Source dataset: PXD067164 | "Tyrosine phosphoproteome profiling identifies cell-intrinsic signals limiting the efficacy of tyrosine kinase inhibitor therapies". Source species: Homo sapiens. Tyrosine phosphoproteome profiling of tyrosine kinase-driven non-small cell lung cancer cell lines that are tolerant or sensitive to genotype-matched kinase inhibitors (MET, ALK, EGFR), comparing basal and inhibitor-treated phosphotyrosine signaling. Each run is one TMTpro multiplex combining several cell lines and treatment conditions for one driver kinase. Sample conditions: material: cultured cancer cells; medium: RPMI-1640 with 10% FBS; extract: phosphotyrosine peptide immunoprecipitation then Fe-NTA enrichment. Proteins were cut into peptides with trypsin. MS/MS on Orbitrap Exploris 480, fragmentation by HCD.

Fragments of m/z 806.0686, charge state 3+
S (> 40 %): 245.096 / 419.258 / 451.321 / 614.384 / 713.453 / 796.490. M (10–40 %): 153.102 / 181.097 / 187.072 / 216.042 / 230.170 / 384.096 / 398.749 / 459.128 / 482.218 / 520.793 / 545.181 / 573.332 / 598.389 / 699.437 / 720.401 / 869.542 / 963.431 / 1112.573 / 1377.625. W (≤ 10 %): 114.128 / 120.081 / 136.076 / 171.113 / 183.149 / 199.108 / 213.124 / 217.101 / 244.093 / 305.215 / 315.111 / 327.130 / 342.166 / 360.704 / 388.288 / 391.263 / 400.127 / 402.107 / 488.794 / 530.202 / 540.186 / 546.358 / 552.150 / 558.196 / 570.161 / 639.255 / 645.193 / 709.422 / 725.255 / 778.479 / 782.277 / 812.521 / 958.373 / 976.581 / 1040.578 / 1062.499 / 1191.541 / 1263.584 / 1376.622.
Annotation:
* 451.32 = y1 +K[TMTpro]
* 598.39 = y2 +F
* 699.44 = y3 +T
* 796.49 = y4 +P
* 398.75 = y4^2
* 1040.58 = y6 +PM[Oxidation]
* 520.79 = y6^2
* 419.26 = b1 +[TMTpro]-N
* 573.33 = b3 +PG
* 720.40 = b4 +F
* 963.43 = b5 +Y[Phospho]
* 1062.50 = b6 +V
* 1191.54 = b7 +E
* 1376.62 = b9 +AN
* 778.48 = y4-18
* 976.58 = y6-64
* 488.79 = y6-64^2
* 391.26 = a1
* 545.18 = internal PGFY[Phospho]
* 120.08 = imm F
* 136.08 = imm Y
* 216.04 = imm Y(ph)
* 305.22 = cleaved tag
Peptide call: [TMTpro]-NPGFY[Phospho]VEANPM[Oxidation]PTFK[TMTpro] (confidence 0.99)
Mass error: +0.4 ppm; Bonds covered: 11 of 14; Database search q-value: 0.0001; Taxon: Homo sapiens; Precursor neutral mass: 2415.184 Da